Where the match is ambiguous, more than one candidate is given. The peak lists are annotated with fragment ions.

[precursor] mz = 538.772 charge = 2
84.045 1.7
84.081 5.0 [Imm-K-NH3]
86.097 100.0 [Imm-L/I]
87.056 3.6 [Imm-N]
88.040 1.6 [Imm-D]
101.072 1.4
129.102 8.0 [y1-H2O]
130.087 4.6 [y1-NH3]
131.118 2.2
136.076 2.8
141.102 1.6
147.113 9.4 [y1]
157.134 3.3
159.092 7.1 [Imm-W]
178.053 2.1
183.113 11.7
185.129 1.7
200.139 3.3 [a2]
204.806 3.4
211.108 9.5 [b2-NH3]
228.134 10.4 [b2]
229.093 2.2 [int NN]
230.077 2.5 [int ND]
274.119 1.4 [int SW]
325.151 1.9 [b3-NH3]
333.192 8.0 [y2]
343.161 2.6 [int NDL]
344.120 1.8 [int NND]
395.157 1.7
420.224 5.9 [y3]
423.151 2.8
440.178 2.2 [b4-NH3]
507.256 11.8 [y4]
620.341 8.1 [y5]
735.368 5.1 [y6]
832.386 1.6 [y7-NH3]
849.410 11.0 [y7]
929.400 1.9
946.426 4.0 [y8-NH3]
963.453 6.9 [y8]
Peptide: LNNDLSSWK (very strong)
Precursor neutral mass: 1075.529 Da

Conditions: enzyme=trypsin. For these measurements the instrument was Q Exactive.